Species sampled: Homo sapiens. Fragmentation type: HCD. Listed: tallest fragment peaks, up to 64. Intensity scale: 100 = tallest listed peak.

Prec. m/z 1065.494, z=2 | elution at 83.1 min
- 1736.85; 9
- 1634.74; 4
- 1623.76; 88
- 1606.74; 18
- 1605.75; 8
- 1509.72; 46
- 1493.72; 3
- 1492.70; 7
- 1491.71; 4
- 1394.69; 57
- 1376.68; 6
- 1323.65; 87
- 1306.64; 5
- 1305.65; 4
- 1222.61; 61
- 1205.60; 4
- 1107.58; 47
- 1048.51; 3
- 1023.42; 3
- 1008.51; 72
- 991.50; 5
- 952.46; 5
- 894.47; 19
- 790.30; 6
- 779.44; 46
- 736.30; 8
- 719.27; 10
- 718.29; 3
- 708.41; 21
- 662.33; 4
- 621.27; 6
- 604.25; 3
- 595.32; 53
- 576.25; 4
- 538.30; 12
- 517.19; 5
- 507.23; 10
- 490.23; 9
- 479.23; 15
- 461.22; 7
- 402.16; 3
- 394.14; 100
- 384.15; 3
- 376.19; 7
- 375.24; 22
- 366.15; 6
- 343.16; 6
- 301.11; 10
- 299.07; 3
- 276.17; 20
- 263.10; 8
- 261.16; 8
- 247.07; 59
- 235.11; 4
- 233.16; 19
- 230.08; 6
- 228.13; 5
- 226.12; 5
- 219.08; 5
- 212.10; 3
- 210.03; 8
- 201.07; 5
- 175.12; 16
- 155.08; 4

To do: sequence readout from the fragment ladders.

Converting the precursor at m/z 1065.494 (2+) to neutral mass gives 2128.973 Da.

We read the y series from the C-terminus, starting from water plus a proton (19.018):
y1 175.12: +156.10 = R
y2 276.17: +101.05 = T
y3 375.24: +99.07 = V
y4 538.30: +163.06 = Y
y5 595.32: +57.02 = G
y6 708.41: +113.09 = L/I
y7 779.44: +71.03 = A
y8 894.47: +115.03 = D
y9 1008.51: +114.04 = N
y10 1107.58: +99.07 = V
y11 1222.61: +115.03 = D
y12 1323.65: +101.04 = T
y13 1394.69: +71.04 = A
y14 1509.72: +115.03 = D
y15 1623.76: +114.04 = N
y16 1736.85: +113.09 = L/I
Step from the final y ion to the whole peptide (MH+): 393.13 = a gap, not read here

Reading from the N-terminal end, the b series starts at a proton (1.007):
b2 247.07: +246.06 = possibly D + M
b3 394.14: +147.07 = F
b4 507.23: +113.09 = L/I
b5 621.27: +114.04 = N
b6 736.30: +115.03 = D

Combined: [gap 246.06]FLNDATDVNDALGYVTR. These steps give only the mass of each gap. L is written for L/I.

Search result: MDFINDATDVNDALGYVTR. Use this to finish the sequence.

MD accounts for the 246.06 gap (calc. 246.067).
Peptide mass: 2128.974 Da (calculated).

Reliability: high
Explained peaks: 175.12 [y_1] | 219.08 [a_2] | 228.13 [int. IN] | 230.08 [int. ND] | 233.16 [int. FI-CO] | 235.11 [int. DF-CO] | 247.07 [b_2] | 261.16 [int. FI] | 263.10 [int. DF] | 276.17 [y_2] | 301.11 [int. NDA] | 343.16 [int. IND] | 366.15 [a_3] | 375.24 [y_3] | 376.19 [int. DFI] | 394.14 [b_3] | 402.16 [int. NDAT] | 479.23 [a_4] | 490.23 [int. DFIN] | 507.23 [b_4] | 538.30 [y_4] | 595.32 [y_5] | 604.25 [b_5-NH3] | 621.27 [b_5] | 662.33 [y_12^2] | 708.41 [y_6] | 718.29 [b_6-H2O] | 719.27 [b_6-NH3] | 736.30 [b_6] | 779.44 [y_7] | 790.30 [b_7-NH3] | 894.47 [y_8] | 1008.51 [y_9] | 1107.58 [y_10] | 1222.61 [y_11] | 1305.65 [y_12-H2O] | 1306.64 [y_12-NH3] | 1323.65 [y_12] | 1376.68 [y_13-H2O] | 1394.69 [y_13] | 1491.71 [y_14-H2O] | 1492.70 [y_14-NH3] | 1509.72 [y_14] | 1605.75 [y_15-H2O] | 1606.74 [y_15-NH3] | 1623.76 [y_15] | 1736.85 [y_16]